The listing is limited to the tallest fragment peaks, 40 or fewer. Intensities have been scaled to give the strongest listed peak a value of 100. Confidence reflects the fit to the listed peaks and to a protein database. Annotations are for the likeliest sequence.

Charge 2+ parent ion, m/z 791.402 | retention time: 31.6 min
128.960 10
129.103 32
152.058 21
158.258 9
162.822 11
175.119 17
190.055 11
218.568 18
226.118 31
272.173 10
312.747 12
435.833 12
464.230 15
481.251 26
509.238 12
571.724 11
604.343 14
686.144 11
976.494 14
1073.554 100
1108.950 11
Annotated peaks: 175.119 y1 +R, 604.343 y6, 976.494 y10, 1073.554 y11 +P, 509.238 b5, 226.118 b3-H2O, 481.251 a5
Assignment: GSVQHPGSVEGASTLR (strong)
Modifications: none | Elemental formula: C65H108N22O24 | Intensity explained: 53% | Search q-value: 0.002 | Observed mass: 1580.789 Da | Peptide ends: one end was not made by the enzyme | Order not fixed by the main ion series: G1-H5, G7-E10, G11-L15

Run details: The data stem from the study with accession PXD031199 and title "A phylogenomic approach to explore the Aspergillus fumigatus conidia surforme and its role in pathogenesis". Trypsin shaving of 1e9 conidia for 5 min at 37 C, filtered, acidified, dried; nanoLC (C18, 90 min gradient) on Q Exactive HF, Top15 DDA, positive mode. The sample: material: conidial surface peptides (trypsin shaving); medium: potato dextrose agar. Proteolysis was carried out with trypsin. Acquisition was done on Q Exactive HF.